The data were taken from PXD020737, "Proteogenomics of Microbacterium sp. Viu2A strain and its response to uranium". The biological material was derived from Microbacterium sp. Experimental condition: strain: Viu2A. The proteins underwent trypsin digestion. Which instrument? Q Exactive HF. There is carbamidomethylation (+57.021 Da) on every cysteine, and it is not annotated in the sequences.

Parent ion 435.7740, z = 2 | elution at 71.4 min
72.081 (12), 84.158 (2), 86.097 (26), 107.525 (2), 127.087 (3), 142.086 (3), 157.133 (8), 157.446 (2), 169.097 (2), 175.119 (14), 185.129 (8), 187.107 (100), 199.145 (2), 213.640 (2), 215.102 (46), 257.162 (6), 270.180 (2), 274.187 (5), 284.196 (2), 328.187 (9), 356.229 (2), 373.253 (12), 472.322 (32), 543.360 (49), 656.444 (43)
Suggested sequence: DVLAVVVR
Posterior probability: 0.98
Chemical formula: C39H71N11O11
Calculated monoisotopic mass: 869.5335 Da
Explained intensity: 96%
Backbone bonds with an ion: 6 of 7
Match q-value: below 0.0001
Assigned peaks:
y1 +R	175.12
y2 +V	274.19
y3 +V	373.25
y4 +V	472.32
y5 +A	543.36
y6 +L	656.44
b2 +DV	215.10
b3 +L	328.19
y2-NH3	257.16
y3-NH3	356.23
a2	187.11
int(LA-CO)	157.13
int(LA)	185.13
int(VV)	199.15
int(AVV)	270.18
int(VLA)	284.20
immonium V	72.08
immonium L/I	86.10